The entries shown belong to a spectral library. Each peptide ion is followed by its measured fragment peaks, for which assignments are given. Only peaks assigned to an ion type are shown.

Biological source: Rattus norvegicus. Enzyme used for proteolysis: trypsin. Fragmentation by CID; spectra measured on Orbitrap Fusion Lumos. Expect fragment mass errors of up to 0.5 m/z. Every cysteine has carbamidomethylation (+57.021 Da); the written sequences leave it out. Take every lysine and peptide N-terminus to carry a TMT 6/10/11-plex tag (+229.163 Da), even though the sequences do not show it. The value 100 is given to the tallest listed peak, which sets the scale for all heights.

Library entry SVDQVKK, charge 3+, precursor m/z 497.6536
#1 317.2;2.4 <b(1)>
#2 376.2;7.4 <y(1)>
#3 416.2;2.8 <b(2)>
#4 472.5;10.2 <y(4)-NH3++>
#5 480.9;100.0 <y(4)++>
#6 491.7;18.1 <prec-H2O+++>
#7 531.3;40.6 <b(3)>
#8 532.2;8.9 <b(3) 13C>
#9 538.5;5.5 <y(5)++>
P(correct): 0.99

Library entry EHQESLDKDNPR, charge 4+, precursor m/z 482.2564
#1 175.1;4.3 <y(1)>
#2 248.7;13.4 <b(2)++>
#3 272.2;9.2 <y(2)>
#4 312.8;51.6 <b(3)++>
#5 359.2;17.1 <b(1)>
#6 360.3;3.3 <b(1) 13C>
#7 363.2;11.7 <y(7)+++>
#8 369.2;3.7 <y(3)-NH3>
#9 377.3;50.7 <b(4)++>
#10 386.2;39.5 <y(3)>
#11 387.2;5.0 <y(3) 13C>
#12 420.7;17.2 <b(5)++>
#13 429.8;38.5 <y(5)++>
#14 468.3;16.7 <a(2) or b(6)-H2O++>
#15 496.3;95.4 <b(2)>
#16 497.2;13.2 <b(2) 13C>
#17 501.2;7.3 <y(4)>
#18 514.4;56.2 <b(9)+++>
#19 544.0;32.1 <y(7)++>
#20 587.3;100.0 <y(8)++>
#21 624.4;2.7 <b(3)>
#22 642.9;19.5 <y(9)-H2O++>
#23 652.0;98.2 <y(9)++>
#24 716.0;16.2 <y(10)++>
P(correct): 0.99

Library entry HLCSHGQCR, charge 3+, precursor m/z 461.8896
#1 175.2;10.3 <y(1)>
#2 367.2;15.2 <b(1)>
#3 368.1;4.9 <b(1) 13C>
#4 443.9;100.0 <y(7)-H2O++>
#5 452.9;79.4 <y(7)++>
#6 456.0;37.2 <prec-H2O+++>
#7 520.2;54.2 <y(4)>
#8 521.2;6.4 <y(4) 13C>
#9 640.3;14.4 <b(3) or y(5)-NH3>
#10 657.3;12.2 <y(5)>
#11 658.3;3.8 <y(5) 13C>
#12 727.4;8.6 <b(4)>
#13 744.3;8.1 <y(6)>
#14 745.2;2.2 <y(6) 13C>
P(correct): 0.99

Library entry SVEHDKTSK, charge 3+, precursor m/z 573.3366
#1 317.2;3.1 <b(1)>
#2 376.3;3.0 <y(1)>
#3 416.3;3.3 <b(2)>
#4 461.4;100.0 <y(4)++>
#5 519.0;7.7 <y(5)++>
#6 545.3;11.3 <b(3)>
#7 564.5;10.2 <y(3)>
#8 567.5;19.8 <prec-H2O+++>
#9 587.4;13.6 <y(6)++>
#10 652.0;6.5 <y(7)++>
#11 672.0;2.2 <b(8)++>
#12 701.6;6.9 <y(8)++>
#13 797.4;32.7 <b(5)>
#14 798.4;15.5 <b(5) 13C>
P(correct): 0.99

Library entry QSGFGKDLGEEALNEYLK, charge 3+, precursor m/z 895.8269
#1 376.3;27.1 <y(1)>
#2 489.3;16.7 <y(2)>
#3 590.0;100.0 <b(7)++>
#4 646.4;14.4 <b(8)++>
#5 652.4;39.9 <y(3)>
#6 739.3;19.8 <b(10)++>
#7 781.5;38.0 <y(4)>
#8 804.1;75.9 <b(11)++>
#9 839.6;71.4 <b(12)++>
#10 953.3;47.9 <b(14)++>
#11 1008.7;33.8 <y(6)>
#12 1017.9;72.0 <b(15)++>
#13 1079.5;22.9 <y(7)>
#14 1099.4;45.3 <b(16)++>
#15 1164.9;48.6 <y(17)++>
#16 1190.6;11.7 <y(8)-H2O>
#17 1208.7;12.8 <y(8)>
#18 1507.9;21.7 <y(11)>
#19 1509.0;18.1 <y(11) 13C>
P(correct): 0.99